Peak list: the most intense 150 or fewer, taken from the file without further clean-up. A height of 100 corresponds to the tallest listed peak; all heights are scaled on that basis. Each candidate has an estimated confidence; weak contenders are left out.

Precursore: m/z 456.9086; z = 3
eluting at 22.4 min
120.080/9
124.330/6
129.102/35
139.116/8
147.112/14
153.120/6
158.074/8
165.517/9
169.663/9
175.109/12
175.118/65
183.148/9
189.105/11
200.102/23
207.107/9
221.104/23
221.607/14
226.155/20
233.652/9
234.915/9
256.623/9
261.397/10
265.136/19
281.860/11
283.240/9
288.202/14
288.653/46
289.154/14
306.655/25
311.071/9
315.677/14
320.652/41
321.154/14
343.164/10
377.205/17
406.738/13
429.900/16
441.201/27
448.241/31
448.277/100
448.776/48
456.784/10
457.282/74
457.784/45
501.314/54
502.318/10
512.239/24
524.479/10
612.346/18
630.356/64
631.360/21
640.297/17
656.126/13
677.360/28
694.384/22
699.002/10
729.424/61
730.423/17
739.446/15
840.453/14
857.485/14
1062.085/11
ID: RM(+15.99)HAQVENVLR
Estimated confidence: almost certain
Mods: oxidation on M2
Formula: C56H97N21O17S
Monoisotopic mass: 1367.7092 Da
Error: -3.8 ppm
Matched intensity: 44%
Bonds covered: 7 of 10
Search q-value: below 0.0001
Species: Flavobacterium johnsoniae
Precursor neutral mass: 1367.704 Da
Order taken from the database: R1-H3, N8-V9
Ion assignments: 175.118 [y1]; 288.202 [y2]; 501.314 [y4]; 630.356 [y5]; 729.424 [y6]; 857.485 [y7]; 441.201 [b3]; 221.104 [b3 2+]; 512.239 [b4]; 256.623 [b4 2+]; 640.297 [b5]; 320.652 [b5 2+]; 612.346 [y5-H2O]; 840.453 [y7-NH3]; 377.205 [b3-CH4SO]; 448.241 [b4-CH4SO]; 200.102 [AQ internal]; 221.607 [b3 2+ isotope]; 321.154 [b5 2+ isotope]; 502.318 [y4 isotope]; 631.360 [y5 isotope]; 730.423 [y6 isotope]

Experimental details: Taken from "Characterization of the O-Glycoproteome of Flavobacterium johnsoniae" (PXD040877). This one is from Flavobacterium johnsoniae UW101. Experimental condition: strain: UW101; extract: SDS-PAGE gel bands, trypsin digest. Peptides were generated by digestion with trypsin. Instrument for these spectra: Orbitrap Fusion Lumos.